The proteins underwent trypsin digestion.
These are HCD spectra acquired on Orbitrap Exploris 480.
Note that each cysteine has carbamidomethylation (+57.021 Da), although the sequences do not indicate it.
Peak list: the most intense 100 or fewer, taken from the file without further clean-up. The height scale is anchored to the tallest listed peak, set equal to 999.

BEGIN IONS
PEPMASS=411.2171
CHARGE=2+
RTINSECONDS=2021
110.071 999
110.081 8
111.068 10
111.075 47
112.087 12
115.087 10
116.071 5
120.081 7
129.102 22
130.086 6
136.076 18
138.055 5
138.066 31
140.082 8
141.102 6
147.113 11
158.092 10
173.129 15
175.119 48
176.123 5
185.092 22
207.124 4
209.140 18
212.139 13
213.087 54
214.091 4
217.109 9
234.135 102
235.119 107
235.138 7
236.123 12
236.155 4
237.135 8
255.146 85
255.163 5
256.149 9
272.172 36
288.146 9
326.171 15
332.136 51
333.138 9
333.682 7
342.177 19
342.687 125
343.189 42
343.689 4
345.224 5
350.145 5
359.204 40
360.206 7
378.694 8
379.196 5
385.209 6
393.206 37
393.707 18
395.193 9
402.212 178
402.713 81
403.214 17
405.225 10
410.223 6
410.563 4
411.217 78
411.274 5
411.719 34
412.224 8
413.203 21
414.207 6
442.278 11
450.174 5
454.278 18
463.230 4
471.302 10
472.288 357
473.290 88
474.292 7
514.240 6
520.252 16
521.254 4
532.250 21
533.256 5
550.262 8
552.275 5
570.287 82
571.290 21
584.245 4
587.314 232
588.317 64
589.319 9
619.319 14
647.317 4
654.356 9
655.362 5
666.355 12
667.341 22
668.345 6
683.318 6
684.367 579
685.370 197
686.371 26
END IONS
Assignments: 110.071 (Imm-H); 111.075 (Imm-H 13C); 112.087 (Imm-R-17); 158.092 (y1-17); 175.119 (y1); 176.123 (y1 13C); 185.092 (internal SP); 207.124 (a2); 213.087 (internal PD); 214.091 (internal PD 13C); 217.109 (b2-18); 235.119 (b2); 236.123 (b2 13C); 255.146 (y2-17); 256.149 (y2-17 13C); 272.172 (y2); 326.171 (internal PDL); 332.136 (b3-18); 333.138 (b3-18 13C); 333.682 (y6-18^2+); 342.177 (y3-17); 342.687 (y6^2+); 343.189 (y6^2+ 13C); 343.689 (y6^2+ 13C2); 350.145 (b3); 359.204 (y3); 360.206 (y3 13C); 402.212 (precursor-18^2+); 402.713 (precursor-18^2+ 13C); 403.214 (precursor-18^2+ 13C2); 411.217 (precursor^2+); 411.719 (precursor^2+ 13C); 412.224 (precursor^2+ 13C2); 413.203 (internal PDLS); 414.207 (internal PDLS 13C); 454.278 (y4-18); 463.230 (b4); 472.288 (y4); 473.290 (y4 13C); 474.292 (y4 13C2); 532.250 (b5-18); 533.256 (b5-18 13C); 550.262 (b5); 570.287 (y5-17); 571.290 (y5-17 13C); 587.314 (y5); 588.317 (y5 13C); 589.319 (y5 13C2); 619.319 (a6); 647.317 (b6); 666.355 (y6-18); 667.341 (y6-17); 668.345 (y6-17 13C); 684.367 (y6); 685.370 (y6 13C); 686.371 (y6 13C2)
Ranked matches:
#1 HPDLSPR (very strong)
Mods: none | Formula: C35H56N12O11 | Precursor error: +0.6 ppm | Matched intensity: 88% | Bond coverage: 6 of 6 | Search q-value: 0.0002 | Order not shown by the fragments: none